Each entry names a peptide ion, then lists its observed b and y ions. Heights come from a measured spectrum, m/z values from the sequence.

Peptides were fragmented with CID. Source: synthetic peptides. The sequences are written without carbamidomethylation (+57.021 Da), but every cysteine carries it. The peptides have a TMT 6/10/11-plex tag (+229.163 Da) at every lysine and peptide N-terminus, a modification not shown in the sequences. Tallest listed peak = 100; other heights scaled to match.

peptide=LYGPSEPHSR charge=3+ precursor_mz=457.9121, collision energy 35
175.119(9) = y1 / 200.109(6) = y3++ / 248.635(63) = y4++ / 262.151(11) = y2 / 313.156(2) = y5++ /
343.254(9) = b1 / 356.672(1) = y6++ / 399.210(18) = y3 / 405.199(16) = y7++ / 433.709(3) = y8++ /
496.263(100) = y4 / 506.318(19) = b2 / 515.241(2) = y9++ / 555.793(8) = b8++ / 563.339(57) = b3 /
599.309(12) = b9++ / 625.305(8) = y5 / 712.337(12) = y6 / 747.424(13) = b5 / 876.466(28) = b6

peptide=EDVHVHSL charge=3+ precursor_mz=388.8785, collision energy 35
132.102(2) = y1 / 219.134(5) = y2 / 296.664(6) = y5++ / 346.198(100) = y6++ / 356.193(4) = y3 /
359.213(2) = b1 / 455.261(4) = y4 / 473.751(13) = b6++ / 474.240(67) = b2 / 517.267(11) = b7++ /
573.308(3) = b3 / 592.320(1) = y5

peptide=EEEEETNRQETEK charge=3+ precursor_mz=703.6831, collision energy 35
359.213(8) = b1 / 376.276(18) = y1 / 488.255(15) = b2 / 505.318(12) = y2 / 510.288(2) = y6++ /
567.309(8) = y7++ / 606.366(31) = y3 / 617.298(48) = b3 / 623.791(20) = b8++ / 682.354(67) = y9++ /
687.820(24) = b9++ / 735.409(15) = y4 / 746.341(36) = b4 / 746.876(23) = y10++ / 752.342(24) = b10++ /
802.865(10) = b11++ / 811.397(20) = y11++ / 863.467(13) = y5 / 867.387(28) = b12++ / 875.383(41) = b5 /
976.431(100) = b6 / 1090.474(6) = b7

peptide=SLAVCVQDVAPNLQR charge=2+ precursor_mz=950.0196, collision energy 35
317.202(10) = b1 / 399.235(1) = y7++ / 416.262(2) = y3 / 430.286(21) = b2 / 501.323(37) = b3 /
530.305(2) = y4 / 600.392(32) = b4 / 627.357(44) = y5 / 698.394(31) = y6 / 699.862(8) = y12++ /
735.380(1) = y13++ / 760.422(28) = b5 / 797.463(100) = y7 / 859.491(23) = b6 / 912.490(20) = y8 /
987.549(14) = b7 / 1040.548(27) = y9 / 1102.576(87) = b8 / 1139.617(17) = y10 / 1201.645(32) = b9 /
1272.682(45) = b10 / 1299.647(47) = y11 / 1398.716(25) = y12 / 1469.753(19) = y13 / 1483.778(1) = b12 /
1582.837(8) = y14 / 1596.862(2) = b13 / 1724.920(4) = b14

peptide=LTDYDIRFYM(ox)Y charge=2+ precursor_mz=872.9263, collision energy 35
343.254(4) = b1 / 444.302(2) = b2 / 553.806(3) = b7++ / 559.329(33) = b3 / 627.340(1) = b8++ /
708.872(5) = b9++ / 722.392(1) = b4 / 782.389(5) = b10++ / 795.349(2) = y5 / 837.419(100) = b5 /
908.433(65) = y6 / 950.503(3) = b6 / 1023.460(1) = y7 / 1186.524(16) = y8 / 1301.551(1) = y9 /
1402.598(3) = y10

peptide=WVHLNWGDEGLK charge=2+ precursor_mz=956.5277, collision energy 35
376.276(28) = y1 / 416.250(50) = b1 / 489.360(6) = y2 / 515.318(59) = b2 / 517.279(3) = y7++ /
546.381(38) = y3 / 619.319(2) = b8++ / 630.843(1) = y9++ / 652.377(65) = b3 / 675.424(100) = y4 /
683.841(1) = b9++ / 699.372(12) = y10++ / 712.351(3) = b10++ / 748.907(5) = y11++ / 765.461(45) = b4 /
768.893(1) = b11++ / 790.451(10) = y5 / 847.472(49) = y6 / 879.504(52) = b5 / 1033.552(41) = y7 /
1065.583(21) = b6 / 1122.605(6) = b7 / 1147.594(66) = y8 / 1237.632(74) = b8 / 1260.679(42) = y9 /
1366.674(19) = b9 / 1397.737(56) = y10 / 1423.696(4) = b10 / 1496.806(20) = y11 / 1536.780(12) = b11

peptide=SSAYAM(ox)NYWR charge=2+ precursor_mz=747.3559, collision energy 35
317.202(39) = b1 / 361.198(15) = y2 / 404.234(41) = b2 / 475.271(64) = b3 / 510.224(2) = y7++ /
524.262(24) = y3 / 545.742(7) = y8++ / 589.258(3) = y9++ / 638.335(100) = b4 / 709.372(58) = b5 /
785.340(20) = y5 / 856.407(78) = b6 / 970.450(39) = b7 / 1019.440(49) = y7 / 1090.477(31) = y8 /
1133.513(58) = b8 / 1177.510(69) = y9 / 1319.593(47) = b9